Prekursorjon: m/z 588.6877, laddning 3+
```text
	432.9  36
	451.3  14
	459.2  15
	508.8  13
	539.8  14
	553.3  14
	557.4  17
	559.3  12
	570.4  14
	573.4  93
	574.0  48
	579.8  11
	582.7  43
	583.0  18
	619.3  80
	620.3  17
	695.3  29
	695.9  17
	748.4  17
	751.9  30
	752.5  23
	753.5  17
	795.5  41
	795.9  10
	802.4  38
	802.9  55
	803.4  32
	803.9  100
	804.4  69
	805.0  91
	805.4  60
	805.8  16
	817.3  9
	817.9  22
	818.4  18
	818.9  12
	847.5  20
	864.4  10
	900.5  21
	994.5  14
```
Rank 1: [+304.2071]-RLPVFVEPFLSR, 99%
PTMs: a TMTpro tag on the N-terminus
Formula: C78[13C]7H135N19[15N]2O19
Theoretical neutral mass: 1763.0419 Da
Mass error: -0.3 ppm
Intensity explained: 37%
Bond coverage: 7 of 11
Protein match: 5-keto-2-deoxy-D-gluconate-6 phosphate aldolase [form 2] (KY5_2885c, A0A291Q8V1)
Protein's organism: Streptomyces formicae
Observed mass: 1763.041 Da
Peak labels: 459.2 [b(5)++] | 508.8 [b(6)++] | 557.4 [b(2)-NH3] | 573.4 [b(7)++] | 582.7 [p-H2O+++] | 619.3 [y(5)] | 620.3 [y(5) isotope] | 695.3 [b(9)++] | 748.4 [y(6)] | 751.9 [b(10)++] | 795.5 [b(11)++] | 847.5 [y(7)] | 900.5 [b(5)-NH3] | 994.5 [y(8)]

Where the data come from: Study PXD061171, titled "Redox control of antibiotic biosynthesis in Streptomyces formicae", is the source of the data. The sample is from Streptomyces formicae. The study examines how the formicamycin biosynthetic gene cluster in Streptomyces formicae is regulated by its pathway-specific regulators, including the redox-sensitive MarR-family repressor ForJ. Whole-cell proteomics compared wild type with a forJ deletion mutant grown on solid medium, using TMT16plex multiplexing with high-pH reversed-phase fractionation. Sample details: material: whole-cell biomass; medium: SFM agar; time: 5 days growth. Proteolytic enzyme: trypsin. Spectra were acquired by CID fragmentation; the instrument was Orbitrap Eclipse. Fragment tolerance: 0.5 m/z.